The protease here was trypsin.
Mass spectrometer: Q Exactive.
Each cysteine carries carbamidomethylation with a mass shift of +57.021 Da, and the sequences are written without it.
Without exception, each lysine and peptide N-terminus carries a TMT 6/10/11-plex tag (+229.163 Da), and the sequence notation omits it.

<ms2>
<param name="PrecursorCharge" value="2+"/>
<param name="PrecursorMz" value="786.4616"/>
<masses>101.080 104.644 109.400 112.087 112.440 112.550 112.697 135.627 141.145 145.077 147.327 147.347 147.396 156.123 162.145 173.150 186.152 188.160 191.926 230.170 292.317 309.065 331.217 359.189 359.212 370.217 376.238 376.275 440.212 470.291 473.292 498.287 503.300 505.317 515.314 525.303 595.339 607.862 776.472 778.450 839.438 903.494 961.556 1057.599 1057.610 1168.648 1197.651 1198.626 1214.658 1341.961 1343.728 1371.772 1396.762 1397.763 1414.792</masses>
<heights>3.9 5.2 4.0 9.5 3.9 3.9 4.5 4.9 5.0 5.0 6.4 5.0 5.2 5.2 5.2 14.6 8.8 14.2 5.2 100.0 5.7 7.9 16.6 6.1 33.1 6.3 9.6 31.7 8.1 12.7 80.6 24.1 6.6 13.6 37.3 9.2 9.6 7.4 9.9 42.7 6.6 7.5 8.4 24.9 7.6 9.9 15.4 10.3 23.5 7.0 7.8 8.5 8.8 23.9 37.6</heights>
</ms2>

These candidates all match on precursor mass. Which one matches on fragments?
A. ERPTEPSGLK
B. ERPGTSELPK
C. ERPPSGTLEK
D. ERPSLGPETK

Answer: C

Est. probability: 99%
Marked peaks: 112.087 imm. R-NH3 | 230.170 intact tag | 331.217 a1 | 359.212 b1 | 376.275 y1 | 440.212 int PPSGT | 498.287 b2-NH3 | 505.317 y2 | 515.314 b2 | 525.303 b8-H2O++ | 595.339 b3-NH3 | 776.472 y5 | 1057.610 y8